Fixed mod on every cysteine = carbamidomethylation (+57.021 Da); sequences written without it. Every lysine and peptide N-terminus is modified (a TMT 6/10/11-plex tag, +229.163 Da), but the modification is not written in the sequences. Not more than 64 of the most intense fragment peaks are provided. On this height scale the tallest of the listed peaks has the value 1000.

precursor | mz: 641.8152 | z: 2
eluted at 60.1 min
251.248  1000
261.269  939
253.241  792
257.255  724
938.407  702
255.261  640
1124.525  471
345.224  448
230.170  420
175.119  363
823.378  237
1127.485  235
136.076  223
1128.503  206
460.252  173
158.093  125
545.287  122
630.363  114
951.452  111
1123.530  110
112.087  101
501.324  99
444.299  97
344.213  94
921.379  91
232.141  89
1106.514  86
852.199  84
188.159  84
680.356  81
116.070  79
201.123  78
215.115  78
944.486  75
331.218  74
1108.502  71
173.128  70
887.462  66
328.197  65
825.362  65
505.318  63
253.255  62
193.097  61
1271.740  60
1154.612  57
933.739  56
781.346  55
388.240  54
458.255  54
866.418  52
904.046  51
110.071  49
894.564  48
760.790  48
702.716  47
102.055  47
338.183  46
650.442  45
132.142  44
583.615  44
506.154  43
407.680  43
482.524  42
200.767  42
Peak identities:
- y1 +R, 175.119
- y2 +G, 232.141
- y3 +I, 345.224
- y4 +D, 460.252
- y7 +SYD, 825.362
- b1 +N, 344.213
- b2 +N, 458.255
- b3 +S, 545.287
- b5 +YD, 823.378
- b6 +D, 938.407
- b8 +IG, 1108.502
- y1-NH3, 158.093
- y2-NH3, 215.115
- y3-NH3, 328.197
- b6-NH3, 921.379
- imm. R-NH3, 112.087
- imm. Y, 136.076
- cleaved tag, 230.170
Interpretation: NNSYDDIGR
Confidence: near certain
Molecular formula: C50[13C]4H84N15[15N]O20
Calculated monoisotopic mass: 1281.6152 Da
Precursor error: +0.5 ppm
Share of listed intensity explained: 32%
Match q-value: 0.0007
Species: Mytilus galloprovincialis
Measured neutral mass: 1281.616 Da
Order not shown by the fragments: Y4-D5

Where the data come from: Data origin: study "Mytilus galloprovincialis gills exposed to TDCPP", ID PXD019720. The sample originates from Mytilus galloprovincialis. Sample conditions: run type: fraction series; material: gills; mixed conditions: control, solvent control (acetone) and TDCPP 10 µg/L at 7 and 28 days; extract: high pH reversed-phase peptide fraction; fraction: fraction 1. Proteins were subjected to digestion with trypsin. The spectra were recorded on LTQ Orbitrap Elite.